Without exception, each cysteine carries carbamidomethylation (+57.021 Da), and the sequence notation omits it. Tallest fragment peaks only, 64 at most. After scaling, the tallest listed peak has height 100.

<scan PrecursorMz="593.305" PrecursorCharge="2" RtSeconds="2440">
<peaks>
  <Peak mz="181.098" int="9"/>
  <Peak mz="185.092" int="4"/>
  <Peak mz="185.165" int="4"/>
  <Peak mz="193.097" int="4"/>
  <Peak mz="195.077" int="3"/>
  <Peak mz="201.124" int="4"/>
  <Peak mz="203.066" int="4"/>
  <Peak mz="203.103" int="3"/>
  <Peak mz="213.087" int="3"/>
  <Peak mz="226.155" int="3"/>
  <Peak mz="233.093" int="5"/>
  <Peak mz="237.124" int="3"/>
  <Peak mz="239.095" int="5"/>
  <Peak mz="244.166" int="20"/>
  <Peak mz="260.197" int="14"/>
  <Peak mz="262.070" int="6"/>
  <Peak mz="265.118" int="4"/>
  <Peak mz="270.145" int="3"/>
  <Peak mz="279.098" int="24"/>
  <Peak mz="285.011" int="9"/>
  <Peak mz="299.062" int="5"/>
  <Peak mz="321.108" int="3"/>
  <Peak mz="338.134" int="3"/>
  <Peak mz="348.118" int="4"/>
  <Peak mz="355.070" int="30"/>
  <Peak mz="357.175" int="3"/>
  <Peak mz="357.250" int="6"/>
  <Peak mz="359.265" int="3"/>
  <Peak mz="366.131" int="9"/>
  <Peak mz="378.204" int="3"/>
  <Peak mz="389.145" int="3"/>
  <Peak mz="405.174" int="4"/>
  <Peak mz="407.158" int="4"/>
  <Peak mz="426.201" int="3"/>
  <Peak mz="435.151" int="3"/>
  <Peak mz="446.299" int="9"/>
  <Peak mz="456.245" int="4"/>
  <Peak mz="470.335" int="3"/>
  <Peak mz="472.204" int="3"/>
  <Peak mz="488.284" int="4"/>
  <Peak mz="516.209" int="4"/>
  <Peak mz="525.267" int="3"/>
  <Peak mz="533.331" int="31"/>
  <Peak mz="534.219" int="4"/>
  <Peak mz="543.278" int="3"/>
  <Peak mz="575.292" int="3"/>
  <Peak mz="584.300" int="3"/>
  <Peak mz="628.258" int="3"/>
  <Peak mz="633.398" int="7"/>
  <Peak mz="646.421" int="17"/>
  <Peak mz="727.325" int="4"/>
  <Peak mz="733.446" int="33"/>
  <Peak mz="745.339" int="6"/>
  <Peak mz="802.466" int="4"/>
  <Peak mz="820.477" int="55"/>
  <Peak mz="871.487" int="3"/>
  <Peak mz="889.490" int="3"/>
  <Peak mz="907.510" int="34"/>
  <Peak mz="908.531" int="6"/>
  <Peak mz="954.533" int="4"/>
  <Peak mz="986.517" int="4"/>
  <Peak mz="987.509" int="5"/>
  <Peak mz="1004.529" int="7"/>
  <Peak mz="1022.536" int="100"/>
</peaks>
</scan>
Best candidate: YN[+0.9840]SSSISSVLK
ID confidence: firm
Modified residues: deamidation on N2
Molecular formula: C51H84N12O20
Calculated mass: 1184.5925 Da
Source protein: RNA-binding protein FXR2 (FXR2, P51116)
Position in protein: 502-512
Taxon: Homo sapiens
Observed mass: 1184.595 Da
Matched peaks: 260.197 = y2 | 359.265 = y3 | 446.299 = y4 | 533.331 = y5 | 733.446 = y7 | 820.477 = y8 | 907.510 = y9 | 1022.536 = y10 | 279.098 = b2 | 366.131 = b3 | 802.466 = y8-H2O | 1004.529 = y10-H2O | 262.070 = b2-NH3 | 348.118 = b3-H2O | 435.151 = b4-H2O | 338.134 = a3 | 584.300 = p-H2O++ | 201.124 = internal-SI | 203.066 = internal-N[+0.9840]S

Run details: The sample was prepared from Homo sapiens. Recorded for this sample: run type: fraction series; material: cell lysate tryptic digest; method: 2D SCX-RP UHPLC-MS/MS, short gradients; fraction: SCX 5 mM salt step. Proteins were digested with trypsin. Fragment ions were generated by HCD.